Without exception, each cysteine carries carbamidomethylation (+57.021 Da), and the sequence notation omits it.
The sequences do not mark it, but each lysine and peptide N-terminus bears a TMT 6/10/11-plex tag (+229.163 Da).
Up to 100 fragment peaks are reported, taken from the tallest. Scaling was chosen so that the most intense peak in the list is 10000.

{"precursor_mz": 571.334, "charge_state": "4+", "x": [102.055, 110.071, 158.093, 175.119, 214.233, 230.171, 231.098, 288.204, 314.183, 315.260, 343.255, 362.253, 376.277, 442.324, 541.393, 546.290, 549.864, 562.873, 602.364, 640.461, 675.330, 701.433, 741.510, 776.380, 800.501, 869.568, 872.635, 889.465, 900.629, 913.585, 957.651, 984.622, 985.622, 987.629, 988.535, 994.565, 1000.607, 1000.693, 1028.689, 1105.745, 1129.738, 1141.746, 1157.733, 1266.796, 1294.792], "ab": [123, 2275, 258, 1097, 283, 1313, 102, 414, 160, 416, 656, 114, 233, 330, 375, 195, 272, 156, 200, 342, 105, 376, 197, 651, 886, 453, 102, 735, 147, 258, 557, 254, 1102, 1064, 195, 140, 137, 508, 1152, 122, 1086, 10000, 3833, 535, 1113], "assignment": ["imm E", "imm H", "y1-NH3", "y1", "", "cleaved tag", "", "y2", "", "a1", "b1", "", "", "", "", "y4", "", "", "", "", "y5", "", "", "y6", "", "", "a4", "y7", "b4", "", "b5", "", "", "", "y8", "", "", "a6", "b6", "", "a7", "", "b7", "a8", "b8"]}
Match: LKSLGAEHVITEEELR (99%)
Modifications: only the fixed ones | Calculated monoisotopic mass: 2281.3047 Da | Intensity explained: 50% | Backbone bonds with an ion: 12 of 15 | Protein match: Enoyl-[acyl-carrier-protein] reductase, mitochondrial (MECR, Q9BV79) | Stretches of unproven order: K2-L4

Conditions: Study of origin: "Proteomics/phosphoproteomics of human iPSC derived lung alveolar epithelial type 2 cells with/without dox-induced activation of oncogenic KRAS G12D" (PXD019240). The biological material was derived from Homo sapiens. The sample: strain: iPSC line with NKX2-1 GFP and SFTPC tdTomato reporters; material: iPSC-derived alveolar epithelial type 2 cells; genotype: doxycycline-inducible KRAS G12D in AAVS1; extract: whole proteome; tmt mix: doxycycline vs vehicle. The sample was digested using trypsin. Measurements were performed with Q Exactive HF-X as the instrument. Charge deconvolution was applied to those fragments whose charge was readable.